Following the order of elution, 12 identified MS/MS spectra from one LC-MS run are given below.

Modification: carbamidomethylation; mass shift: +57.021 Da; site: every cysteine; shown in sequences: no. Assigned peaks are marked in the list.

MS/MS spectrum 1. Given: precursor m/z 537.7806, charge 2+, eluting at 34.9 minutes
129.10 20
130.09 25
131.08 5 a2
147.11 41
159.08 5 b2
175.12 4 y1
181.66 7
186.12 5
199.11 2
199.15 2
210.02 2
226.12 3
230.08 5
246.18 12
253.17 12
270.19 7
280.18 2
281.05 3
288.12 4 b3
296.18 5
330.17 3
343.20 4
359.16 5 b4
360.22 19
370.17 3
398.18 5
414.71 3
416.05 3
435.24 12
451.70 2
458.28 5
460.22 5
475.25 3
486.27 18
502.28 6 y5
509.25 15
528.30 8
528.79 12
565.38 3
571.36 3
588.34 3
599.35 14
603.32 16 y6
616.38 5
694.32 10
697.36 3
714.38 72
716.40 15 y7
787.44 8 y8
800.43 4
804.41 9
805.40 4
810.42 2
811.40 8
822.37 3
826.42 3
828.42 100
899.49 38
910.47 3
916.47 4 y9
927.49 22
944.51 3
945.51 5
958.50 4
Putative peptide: SAEALTAQAGR
P(correct): 90%
Matched intensity: 11%
Precursor neutral mass: 1073.547 Da
Likely co-fragmented peptide: LRSEIDNVK/2 at m/z 537.30, with 147.11 y1; 246.18 y2; 270.19 b2; 360.22 y3; 486.27 b4; 588.34 y5; 599.35 b5; 714.38 b6; 804.41 y7; 828.42 b7; 927.49 b8

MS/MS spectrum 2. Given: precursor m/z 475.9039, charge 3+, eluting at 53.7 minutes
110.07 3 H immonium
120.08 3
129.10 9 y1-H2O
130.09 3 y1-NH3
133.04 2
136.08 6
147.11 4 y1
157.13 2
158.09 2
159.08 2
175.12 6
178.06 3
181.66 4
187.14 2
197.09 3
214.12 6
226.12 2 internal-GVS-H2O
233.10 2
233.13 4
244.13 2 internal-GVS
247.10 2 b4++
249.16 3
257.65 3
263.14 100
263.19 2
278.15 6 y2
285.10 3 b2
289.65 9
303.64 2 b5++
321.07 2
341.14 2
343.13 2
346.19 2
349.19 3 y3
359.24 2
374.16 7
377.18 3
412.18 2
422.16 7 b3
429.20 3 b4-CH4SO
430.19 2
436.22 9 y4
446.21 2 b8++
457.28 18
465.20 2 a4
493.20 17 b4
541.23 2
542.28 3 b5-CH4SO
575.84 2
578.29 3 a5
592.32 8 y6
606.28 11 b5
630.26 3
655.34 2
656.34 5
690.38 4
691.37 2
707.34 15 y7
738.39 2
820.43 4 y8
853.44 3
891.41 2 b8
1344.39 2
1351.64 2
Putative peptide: M[+15.9949]HHALIDGVSAMK
P(correct): 99%
Matched intensity: 35%
Precursor neutral mass: 1424.690 Da

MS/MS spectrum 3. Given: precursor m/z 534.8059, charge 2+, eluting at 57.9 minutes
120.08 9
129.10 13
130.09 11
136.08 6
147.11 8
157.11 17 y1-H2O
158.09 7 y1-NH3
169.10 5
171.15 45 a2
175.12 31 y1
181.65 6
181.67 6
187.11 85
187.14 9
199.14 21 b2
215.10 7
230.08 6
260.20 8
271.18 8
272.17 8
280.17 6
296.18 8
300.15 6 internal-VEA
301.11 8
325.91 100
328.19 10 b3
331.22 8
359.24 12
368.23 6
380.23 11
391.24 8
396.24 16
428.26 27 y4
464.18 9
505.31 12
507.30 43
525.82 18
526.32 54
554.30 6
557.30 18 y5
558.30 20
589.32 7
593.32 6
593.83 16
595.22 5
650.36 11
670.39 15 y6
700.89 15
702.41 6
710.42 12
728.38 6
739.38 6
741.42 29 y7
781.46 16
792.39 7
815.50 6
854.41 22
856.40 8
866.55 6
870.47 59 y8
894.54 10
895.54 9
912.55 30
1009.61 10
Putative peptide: VVEALEGPVR
P(correct): 99%
Matched intensity: 27%
Precursor neutral mass: 1067.597 Da
Likely co-fragmented peptide: DVDNAYMIK/2 at m/z 534.76, with 147.11 y1; 215.10 b2; 260.20 y2; 391.24 y3; 554.30 y4; 739.38 y6; 854.41 y7

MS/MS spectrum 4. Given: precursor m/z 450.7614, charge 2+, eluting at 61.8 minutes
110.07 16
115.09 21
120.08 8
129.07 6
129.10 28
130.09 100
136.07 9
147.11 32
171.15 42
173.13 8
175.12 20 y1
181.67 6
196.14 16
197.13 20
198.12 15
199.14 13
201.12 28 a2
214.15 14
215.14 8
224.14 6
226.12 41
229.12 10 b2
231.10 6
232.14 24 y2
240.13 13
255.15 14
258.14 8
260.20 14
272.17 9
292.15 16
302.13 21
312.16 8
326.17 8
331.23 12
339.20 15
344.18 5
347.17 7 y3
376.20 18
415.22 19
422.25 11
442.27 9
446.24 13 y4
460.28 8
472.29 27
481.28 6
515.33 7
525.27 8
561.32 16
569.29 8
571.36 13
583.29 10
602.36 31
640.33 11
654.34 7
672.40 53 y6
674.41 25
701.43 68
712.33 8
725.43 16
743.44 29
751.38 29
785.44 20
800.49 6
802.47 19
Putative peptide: DLLIVDGR
P(correct): 90%
Matched intensity: 14%
Precursor neutral mass: 899.508 Da

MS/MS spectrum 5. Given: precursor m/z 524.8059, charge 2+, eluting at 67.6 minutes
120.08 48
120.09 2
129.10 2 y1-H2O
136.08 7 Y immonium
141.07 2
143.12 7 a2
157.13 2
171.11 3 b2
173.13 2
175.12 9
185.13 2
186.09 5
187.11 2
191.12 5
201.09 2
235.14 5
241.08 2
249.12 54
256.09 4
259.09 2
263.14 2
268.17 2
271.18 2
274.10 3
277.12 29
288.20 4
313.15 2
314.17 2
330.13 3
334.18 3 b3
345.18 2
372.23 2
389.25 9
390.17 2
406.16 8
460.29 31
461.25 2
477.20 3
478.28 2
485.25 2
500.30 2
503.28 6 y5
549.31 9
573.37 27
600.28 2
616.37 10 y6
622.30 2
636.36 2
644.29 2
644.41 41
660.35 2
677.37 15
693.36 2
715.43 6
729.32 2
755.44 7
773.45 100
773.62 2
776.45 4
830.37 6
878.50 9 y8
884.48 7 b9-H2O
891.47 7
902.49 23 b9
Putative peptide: AVYVIGEVAK
P(correct): 90%
Matched intensity: 13%
Precursor neutral mass: 1047.597 Da
Likely co-fragmented peptide: FEEALATIR/2 at m/z 525.29, with 175.12 y1; 277.12 b2; 288.20 y2; 389.25 y3; 406.16 b3; 460.29 y4; 477.20 b4; 573.37 y5; 644.41 y6; 773.45 y7

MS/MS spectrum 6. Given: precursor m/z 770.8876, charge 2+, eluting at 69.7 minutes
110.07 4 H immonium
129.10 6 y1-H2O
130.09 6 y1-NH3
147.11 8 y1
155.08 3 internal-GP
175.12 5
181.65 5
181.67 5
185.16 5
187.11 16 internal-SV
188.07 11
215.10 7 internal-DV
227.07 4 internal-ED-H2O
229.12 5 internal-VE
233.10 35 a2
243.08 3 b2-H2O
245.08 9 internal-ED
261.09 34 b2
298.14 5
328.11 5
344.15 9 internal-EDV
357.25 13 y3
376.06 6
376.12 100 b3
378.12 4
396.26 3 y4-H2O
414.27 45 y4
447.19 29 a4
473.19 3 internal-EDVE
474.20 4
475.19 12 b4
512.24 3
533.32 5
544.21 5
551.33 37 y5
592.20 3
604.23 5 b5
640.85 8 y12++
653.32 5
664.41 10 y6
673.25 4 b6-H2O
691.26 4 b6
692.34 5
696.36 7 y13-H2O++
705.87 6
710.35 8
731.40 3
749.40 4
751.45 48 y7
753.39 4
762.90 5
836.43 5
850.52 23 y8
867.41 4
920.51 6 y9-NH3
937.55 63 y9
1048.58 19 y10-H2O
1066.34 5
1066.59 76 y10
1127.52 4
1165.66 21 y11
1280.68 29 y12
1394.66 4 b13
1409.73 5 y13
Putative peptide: MEDVESVSLHGPLK
P(correct): 99%
Matched intensity: 85%
Precursor neutral mass: 1539.761 Da

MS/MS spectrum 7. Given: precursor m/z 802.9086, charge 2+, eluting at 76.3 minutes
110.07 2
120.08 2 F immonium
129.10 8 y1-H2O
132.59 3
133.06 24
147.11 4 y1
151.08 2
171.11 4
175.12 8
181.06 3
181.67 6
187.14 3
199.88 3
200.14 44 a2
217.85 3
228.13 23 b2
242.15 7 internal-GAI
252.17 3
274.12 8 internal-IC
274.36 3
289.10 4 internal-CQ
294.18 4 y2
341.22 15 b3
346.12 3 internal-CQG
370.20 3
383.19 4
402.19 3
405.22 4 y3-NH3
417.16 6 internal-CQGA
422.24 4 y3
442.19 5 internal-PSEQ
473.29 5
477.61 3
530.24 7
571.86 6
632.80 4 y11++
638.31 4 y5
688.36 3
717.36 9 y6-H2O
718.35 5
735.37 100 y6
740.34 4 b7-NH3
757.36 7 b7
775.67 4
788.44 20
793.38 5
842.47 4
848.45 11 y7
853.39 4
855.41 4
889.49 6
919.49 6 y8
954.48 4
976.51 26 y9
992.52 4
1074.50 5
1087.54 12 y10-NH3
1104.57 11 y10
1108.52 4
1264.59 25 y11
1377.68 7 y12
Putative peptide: NIICQGAIPSEQFK
P(correct): 99%
Matched intensity: 69%
Precursor neutral mass: 1603.803 Da

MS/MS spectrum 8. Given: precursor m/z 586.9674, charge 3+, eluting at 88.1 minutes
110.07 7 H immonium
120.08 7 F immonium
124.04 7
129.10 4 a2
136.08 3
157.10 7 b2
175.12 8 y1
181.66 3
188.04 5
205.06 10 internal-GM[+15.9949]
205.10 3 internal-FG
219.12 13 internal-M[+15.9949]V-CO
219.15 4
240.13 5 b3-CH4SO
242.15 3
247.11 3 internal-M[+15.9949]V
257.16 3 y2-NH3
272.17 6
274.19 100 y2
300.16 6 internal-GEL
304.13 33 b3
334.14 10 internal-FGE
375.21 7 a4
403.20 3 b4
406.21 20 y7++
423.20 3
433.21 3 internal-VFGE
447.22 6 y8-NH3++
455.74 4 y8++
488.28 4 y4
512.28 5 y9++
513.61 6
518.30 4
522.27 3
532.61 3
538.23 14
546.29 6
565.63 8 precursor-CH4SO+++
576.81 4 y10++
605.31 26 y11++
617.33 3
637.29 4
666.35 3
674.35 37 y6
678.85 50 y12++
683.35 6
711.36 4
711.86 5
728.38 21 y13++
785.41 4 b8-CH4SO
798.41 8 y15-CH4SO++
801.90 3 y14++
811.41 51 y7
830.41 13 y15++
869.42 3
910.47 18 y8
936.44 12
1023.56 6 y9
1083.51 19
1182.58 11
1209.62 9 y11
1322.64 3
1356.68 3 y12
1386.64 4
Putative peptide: VGM[+15.9949]VFGELVHGEVDVR
P(correct): 99%
Matched intensity: 79%
Precursor neutral mass: 1757.880 Da

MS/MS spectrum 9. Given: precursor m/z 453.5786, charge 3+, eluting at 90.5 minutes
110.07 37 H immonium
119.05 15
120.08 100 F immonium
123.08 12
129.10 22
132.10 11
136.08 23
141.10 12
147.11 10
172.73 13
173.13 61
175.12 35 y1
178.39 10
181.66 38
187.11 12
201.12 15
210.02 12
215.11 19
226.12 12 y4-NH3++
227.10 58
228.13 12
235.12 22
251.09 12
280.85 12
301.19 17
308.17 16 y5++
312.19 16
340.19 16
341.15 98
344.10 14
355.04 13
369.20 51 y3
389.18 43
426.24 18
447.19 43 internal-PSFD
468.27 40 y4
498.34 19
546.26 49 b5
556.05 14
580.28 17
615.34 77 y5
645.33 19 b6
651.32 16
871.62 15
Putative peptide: VPSFDVVFVGHR
P(correct): 99%
Matched intensity: 40%
Precursor neutral mass: 1357.714 Da

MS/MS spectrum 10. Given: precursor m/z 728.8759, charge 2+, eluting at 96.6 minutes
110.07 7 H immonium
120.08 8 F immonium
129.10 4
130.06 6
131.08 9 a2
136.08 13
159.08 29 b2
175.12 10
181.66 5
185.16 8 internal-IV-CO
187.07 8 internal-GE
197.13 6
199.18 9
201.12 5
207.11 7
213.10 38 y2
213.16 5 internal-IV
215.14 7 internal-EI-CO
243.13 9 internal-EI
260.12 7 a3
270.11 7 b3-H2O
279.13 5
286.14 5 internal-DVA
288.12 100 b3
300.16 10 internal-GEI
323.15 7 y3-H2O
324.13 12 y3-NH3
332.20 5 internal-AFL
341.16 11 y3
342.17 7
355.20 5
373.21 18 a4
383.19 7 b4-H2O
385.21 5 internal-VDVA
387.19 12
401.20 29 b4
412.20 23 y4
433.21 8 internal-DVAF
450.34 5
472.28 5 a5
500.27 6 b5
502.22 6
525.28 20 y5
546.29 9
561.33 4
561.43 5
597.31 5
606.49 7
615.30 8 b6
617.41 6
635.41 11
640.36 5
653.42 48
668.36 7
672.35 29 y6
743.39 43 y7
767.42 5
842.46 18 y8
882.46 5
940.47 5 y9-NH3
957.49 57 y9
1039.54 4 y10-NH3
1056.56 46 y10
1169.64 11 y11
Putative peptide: TGEIVDVAFLAQHG
P(correct): 99%
Matched intensity: 74%
Precursor neutral mass: 1455.737 Da

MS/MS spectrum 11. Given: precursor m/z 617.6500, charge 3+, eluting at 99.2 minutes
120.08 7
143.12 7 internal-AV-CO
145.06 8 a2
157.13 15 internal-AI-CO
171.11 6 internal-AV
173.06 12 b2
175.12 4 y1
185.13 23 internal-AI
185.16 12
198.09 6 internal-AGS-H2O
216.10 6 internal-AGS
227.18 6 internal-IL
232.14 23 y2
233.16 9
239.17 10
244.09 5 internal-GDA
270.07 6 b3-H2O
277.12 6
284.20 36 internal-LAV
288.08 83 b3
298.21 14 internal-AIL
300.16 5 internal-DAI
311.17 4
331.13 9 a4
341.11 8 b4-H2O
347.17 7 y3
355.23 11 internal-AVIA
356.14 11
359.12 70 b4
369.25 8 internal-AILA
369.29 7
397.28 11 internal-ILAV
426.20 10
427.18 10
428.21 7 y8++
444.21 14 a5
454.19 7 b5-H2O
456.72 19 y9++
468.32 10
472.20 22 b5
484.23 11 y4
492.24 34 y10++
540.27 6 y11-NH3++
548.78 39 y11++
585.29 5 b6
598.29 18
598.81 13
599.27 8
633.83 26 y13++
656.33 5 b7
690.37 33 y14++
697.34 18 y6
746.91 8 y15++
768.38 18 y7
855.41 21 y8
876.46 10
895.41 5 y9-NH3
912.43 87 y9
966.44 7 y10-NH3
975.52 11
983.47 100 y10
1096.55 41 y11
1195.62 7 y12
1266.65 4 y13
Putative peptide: DGDAILAVIAGSAVNHDGR
P(correct): 99%
Matched intensity: 86%
Precursor neutral mass: 1849.928 Da

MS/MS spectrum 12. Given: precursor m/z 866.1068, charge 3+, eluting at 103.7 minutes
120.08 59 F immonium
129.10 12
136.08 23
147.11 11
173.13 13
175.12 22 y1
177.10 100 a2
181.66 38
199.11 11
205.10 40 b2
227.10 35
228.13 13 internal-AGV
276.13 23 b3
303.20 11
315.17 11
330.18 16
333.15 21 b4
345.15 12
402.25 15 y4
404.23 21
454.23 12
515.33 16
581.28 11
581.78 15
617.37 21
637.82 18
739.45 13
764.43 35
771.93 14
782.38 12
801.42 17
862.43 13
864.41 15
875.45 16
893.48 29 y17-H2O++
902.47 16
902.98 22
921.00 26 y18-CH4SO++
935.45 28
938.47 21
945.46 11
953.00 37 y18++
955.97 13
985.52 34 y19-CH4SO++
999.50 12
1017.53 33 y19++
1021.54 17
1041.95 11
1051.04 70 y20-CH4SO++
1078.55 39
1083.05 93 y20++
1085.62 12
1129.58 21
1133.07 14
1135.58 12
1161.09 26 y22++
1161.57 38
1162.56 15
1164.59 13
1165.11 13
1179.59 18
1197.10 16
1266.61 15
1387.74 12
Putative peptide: GFAGVMETFDNTRPIVAAM[+15.9949]AVGIGR
P(correct): 90%
Matched intensity: 44%
Precursor neutral mass: 2595.299 Da

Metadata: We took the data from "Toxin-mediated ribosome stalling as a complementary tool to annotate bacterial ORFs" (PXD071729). This sample is of Mycobacterium tuberculosis H37Rv origin. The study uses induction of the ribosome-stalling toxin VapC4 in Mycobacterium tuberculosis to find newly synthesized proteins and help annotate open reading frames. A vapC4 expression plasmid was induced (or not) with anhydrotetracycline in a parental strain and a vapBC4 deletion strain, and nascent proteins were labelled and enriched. Peptides were produced with trypsin as the protease. Instrument for these spectra: Orbitrap Eclipse.